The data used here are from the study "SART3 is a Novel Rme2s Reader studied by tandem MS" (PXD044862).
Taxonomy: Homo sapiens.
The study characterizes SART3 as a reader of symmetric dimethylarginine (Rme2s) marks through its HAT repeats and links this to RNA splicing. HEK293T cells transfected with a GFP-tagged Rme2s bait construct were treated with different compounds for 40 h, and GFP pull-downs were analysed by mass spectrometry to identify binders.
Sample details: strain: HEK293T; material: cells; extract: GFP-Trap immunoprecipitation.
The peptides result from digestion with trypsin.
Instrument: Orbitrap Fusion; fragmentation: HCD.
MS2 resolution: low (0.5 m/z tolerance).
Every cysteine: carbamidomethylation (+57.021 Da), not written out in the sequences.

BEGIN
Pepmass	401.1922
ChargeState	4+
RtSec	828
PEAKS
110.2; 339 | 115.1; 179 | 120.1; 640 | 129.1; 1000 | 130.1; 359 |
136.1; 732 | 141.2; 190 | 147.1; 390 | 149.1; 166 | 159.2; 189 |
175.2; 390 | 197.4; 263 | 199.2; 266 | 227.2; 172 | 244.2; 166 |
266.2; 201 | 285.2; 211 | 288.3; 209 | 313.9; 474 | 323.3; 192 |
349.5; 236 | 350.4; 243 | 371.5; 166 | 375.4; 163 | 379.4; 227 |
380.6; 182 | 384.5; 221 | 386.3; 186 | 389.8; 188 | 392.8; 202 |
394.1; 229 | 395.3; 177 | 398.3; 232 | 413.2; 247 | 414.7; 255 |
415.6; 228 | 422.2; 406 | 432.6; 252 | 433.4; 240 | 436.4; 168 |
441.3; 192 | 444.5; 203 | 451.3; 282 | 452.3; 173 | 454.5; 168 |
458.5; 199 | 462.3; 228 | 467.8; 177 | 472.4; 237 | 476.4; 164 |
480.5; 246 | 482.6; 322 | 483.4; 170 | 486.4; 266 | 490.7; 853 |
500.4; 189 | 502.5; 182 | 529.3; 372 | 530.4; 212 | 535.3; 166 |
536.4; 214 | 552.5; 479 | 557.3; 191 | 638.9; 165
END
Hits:
* YDADSSGFISAAELR: 0.90
Formula: C69H104N18O26
Share of listed intensity explained: 20%
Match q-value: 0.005
Order not fixed by the main ion series: Y1-A3, D4-S5, G7-F8, I9-E13
Assignments:
- imm(F), 120.1
- imm(Y), 136.1
- y1, 175.2
- y2, 288.3
- b3, 350.4
- b8 2+, 422.2
- y9 2+, 482.6
- b5, 552.5